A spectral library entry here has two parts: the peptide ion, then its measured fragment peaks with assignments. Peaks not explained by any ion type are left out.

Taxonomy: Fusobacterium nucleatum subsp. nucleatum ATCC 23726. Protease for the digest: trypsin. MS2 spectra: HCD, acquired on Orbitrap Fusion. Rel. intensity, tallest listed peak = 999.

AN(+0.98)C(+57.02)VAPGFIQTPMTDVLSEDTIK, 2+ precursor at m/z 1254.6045
302.150 627 PGF internal
347.102 246 b3
361.245 120 y3
373.189 131 APGF internal
375.134 180 N(+0.98)C(+57.02)V internal
415.235 284 PGFI internal
418.177 199 a4
445.177 175 PMTD internal
446.172 277 b4
476.273 122 y4
489.214 116 a5
517.210 126 b5
543.294 211 PGFIQ internal
544.245 180 PMTDV internal
605.315 130 y5
644.341 221 PGFIQT internal
657.329 167 PMTDVL internal
692.348 413 y6
805.433 286 y7
904.501 210 y8
996.506 111 y18²⁺
1019.524 136 y9
1120.573 129 y10
1330.653 112 y12-H2O
1348.668 999 y12
1449.716 265 y13
1560.752 240 y14-NH3
1577.777 142 y14
1690.860 128 y15
1992.002 123 y18
Match confidence: confident

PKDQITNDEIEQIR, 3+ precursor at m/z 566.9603
158.093 112 y1-NH3
175.119 692 y1
226.155 112 b2
271.177 82 y2-NH3
288.204 107 y2
341.183 67 b3
416.262 308 y3
456.726 88 b8²⁺
469.242 102 b4
527.295 125 y4-H2O
545.305 999 y4
554.330 82 a5
582.326 138 b5
658.390 694 y5
769.423 147 y6-H2O
787.432 245 y6
902.458 242 y7
912.444 105 b8
1016.502 165 y8
1041.484 125 b9
Match confidence: confident

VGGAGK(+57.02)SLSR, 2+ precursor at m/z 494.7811
112.087 36 imm(R-NH3)
129.102 234 a2
157.097 191 b2
158.093 67 y1-NH3
175.119 245 y1
186.087 57 GGA internal
186.124 94 a3
214.119 220 b3
262.151 167 y2
324.196 73 y5²⁺
352.707 207 y6²⁺
375.236 71 y3
388.226 264 y7²⁺
416.736 417 y8²⁺
436.242 85 y9-H2O²⁺
445.247 999 y9²⁺
462.268 643 y4
647.386 159 y5
704.406 527 y6
775.443 160 y7
832.464 271 y8
889.486 620 y9
Match confidence: fairly confident

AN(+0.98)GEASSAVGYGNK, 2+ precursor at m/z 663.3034
129.102 709 y1-H2O
130.086 230 y1-NH3
136.076 217 imm(Y)
145.061 118 N(+0.98)G-CO internal
147.113 646 y1
159.076 116 a2
173.056 208 N(+0.98)G internal
183.076 72 EA-H2O internal
187.071 378 b2
193.097 116 GY-CO internal
201.087 237 EA internal
221.092 99 GY internal
240.135 69 SAV-H2O internal
244.093 150 b3
244.129 98 y2-NH3
258.108 129 GEA internal
258.145 212 SAV internal
261.156 269 y2
284.088 84 N(+0.98)GE-H2O internal
301.151 82 y3-NH3
302.099 499 N(+0.98)GE internal
318.178 554 y3
345.141 226 a4
355.125 197 b4-H2O
373.136 421 b4
392.158 75 GYGN internal
416.178 74 a5
444.173 67 b5
481.242 315 y4
521.236 74 y5-NH3
538.263 999 y5
637.332 478 y6
708.370 285 y7
795.401 487 y8
864.424 70 y9-H2O
882.433 752 y9
935.459 75 y10-H2O
953.470 520 y10
1082.514 110 y11
1139.535 122 y12
Match confidence: confident